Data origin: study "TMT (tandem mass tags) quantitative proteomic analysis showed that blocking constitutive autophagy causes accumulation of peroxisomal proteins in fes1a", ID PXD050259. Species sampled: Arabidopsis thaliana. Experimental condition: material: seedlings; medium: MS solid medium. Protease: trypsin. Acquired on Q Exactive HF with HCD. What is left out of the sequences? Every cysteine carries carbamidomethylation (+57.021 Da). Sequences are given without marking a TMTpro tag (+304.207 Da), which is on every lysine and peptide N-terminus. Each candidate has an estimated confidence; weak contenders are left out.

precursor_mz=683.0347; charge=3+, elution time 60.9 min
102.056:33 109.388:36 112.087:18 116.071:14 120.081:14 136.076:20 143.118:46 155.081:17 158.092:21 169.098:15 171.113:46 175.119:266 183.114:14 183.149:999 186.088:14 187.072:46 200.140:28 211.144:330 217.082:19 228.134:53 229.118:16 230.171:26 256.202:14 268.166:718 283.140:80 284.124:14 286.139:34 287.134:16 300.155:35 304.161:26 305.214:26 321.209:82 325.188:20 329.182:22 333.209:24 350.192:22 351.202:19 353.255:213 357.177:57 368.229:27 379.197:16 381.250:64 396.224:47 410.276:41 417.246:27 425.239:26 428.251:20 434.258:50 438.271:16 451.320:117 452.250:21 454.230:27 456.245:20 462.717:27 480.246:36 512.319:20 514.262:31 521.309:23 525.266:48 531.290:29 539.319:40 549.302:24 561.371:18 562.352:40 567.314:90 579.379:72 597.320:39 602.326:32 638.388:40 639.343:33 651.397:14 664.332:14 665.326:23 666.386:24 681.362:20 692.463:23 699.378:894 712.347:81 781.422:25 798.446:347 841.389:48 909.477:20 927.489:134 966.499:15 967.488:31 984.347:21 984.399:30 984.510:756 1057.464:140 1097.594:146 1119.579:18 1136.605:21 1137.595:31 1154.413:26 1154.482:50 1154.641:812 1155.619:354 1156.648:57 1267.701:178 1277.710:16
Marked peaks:
y1 +K 451.320
y2 +Q 579.379
y3 +I 692.463
b1 +E 434.258
b2 +Y 597.320
b3 +D 712.347
b4 +E 841.389
b6 +TD 1057.464
y2-H2O 561.371
y2-NH3 562.352
E immonium 102.056
Y immonium 136.076
cleaved tag 305.214
Proposed peptide: EYDETDLANIQK (90%)
Mods: only the fixed ones; Elemental formula: C77[13C]14H145N17[15N]4O31; Calculated mass: 2046.0766 Da; Share of listed intensity explained: 8%; Bond coverage: 8 of 11; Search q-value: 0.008; Protein match: F9L1.21 protein (At1g15270, Q9XI42); Protein positions: 21-32; Taxon: Arabidopsis thaliana; Residues whose order the peaks leave open: T5-D6, L7-N9